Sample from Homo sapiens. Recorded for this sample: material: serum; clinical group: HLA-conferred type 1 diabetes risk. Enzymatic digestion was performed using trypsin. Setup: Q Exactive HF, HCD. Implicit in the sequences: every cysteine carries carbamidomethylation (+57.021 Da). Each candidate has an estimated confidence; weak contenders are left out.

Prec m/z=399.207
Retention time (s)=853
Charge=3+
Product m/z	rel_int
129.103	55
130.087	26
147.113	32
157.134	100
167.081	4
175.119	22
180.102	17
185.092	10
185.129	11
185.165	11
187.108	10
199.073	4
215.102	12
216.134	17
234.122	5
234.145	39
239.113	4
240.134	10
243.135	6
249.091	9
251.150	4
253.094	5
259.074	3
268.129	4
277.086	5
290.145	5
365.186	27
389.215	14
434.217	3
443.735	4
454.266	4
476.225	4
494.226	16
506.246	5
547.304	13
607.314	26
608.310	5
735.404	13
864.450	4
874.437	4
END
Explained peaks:
| m/z | ion |
|---|---|
| 147.113 | y(1) |
| 234.145 | y(2) |
| 365.186 | y(3) |
| 494.226 | y(4) |
| 607.314 | y(5) |
| 735.404 | y(6) |
| 864.450 | y(7) |
| 506.246 | y(8)^2+ |
| 185.129 | b(2) |
| 129.103 | y(1)-18 |
| 130.087 | y(1)-17 |
| 216.134 | y(2)-18 |
| 157.134 | a(2) |
| 243.135 | internal LE |
| 249.091 | internal M[+15.9949]E-28 |
| 259.074 | internal M[+15.9949]E-18 |
| 277.086 | internal M[+15.9949]E |
Leading candidate: AIM[+15.9949]EKLEMSK
Reliability: 99%
PTMs: oxidation on M3
Bond coverage: 8 of 9
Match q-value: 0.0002
From protein: Plasma protease C1 inhibitor (SERPING1, P05155)
Position in protein: 381-390
Taxon: Homo sapiens
Precursor neutral mass: 1194.599 Da
Order taken from the database: A1-I2